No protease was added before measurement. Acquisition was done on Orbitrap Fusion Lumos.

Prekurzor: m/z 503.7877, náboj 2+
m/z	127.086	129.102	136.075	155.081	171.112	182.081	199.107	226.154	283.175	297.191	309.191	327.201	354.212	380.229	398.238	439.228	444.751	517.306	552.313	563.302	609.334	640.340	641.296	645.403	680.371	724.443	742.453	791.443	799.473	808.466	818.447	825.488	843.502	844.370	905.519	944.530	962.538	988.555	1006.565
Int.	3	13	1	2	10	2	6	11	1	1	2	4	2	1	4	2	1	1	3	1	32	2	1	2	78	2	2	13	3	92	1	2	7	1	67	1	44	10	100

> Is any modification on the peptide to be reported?
No, there is none to report.

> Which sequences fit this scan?
1. TPKAGIRTY [99%]

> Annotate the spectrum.
136.075 = immonium Y, 171.112 = a2, 182.081 = y1, 199.107 = b2, 226.154 = int PK, 297.191 = int PKA, 309.191 = b3-18, 327.201 = b3, 354.212 = b7-17(2+), 380.229 = b4-18, 398.238 = b4, 439.228 = y3, 444.751 = y8-17(2+), 552.313 = y4, 609.334 = y5, 680.371 = y6, 724.443 = b7, 791.443 = y7-17, 808.466 = y7, 825.488 = b8, 905.519 = y8, 1006.565 = prec